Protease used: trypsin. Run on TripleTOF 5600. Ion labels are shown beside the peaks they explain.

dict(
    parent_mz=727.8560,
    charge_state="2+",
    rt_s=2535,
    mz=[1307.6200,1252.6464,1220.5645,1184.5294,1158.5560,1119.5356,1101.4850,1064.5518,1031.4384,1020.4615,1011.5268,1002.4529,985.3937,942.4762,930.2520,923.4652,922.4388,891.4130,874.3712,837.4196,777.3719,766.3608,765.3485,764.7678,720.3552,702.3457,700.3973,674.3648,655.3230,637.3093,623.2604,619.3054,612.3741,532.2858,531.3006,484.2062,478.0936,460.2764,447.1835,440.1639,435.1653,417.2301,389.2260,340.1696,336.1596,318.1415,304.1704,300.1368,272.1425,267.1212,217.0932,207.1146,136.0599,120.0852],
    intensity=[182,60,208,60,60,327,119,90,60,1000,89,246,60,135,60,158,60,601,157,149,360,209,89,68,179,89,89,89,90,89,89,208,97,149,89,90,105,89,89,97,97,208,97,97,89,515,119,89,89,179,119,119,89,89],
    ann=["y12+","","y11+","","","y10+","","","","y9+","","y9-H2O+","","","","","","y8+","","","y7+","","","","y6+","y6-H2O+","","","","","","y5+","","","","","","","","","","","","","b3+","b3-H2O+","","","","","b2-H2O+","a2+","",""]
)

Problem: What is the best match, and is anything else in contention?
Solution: FSTVENGTSDIER (prob. 0.99)

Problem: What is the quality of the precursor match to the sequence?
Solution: +19.9 ppm, based on a calculated m/z of 727.8415.

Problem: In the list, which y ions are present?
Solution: y5, y6, y7, y8, y9, y10, y11 and y12.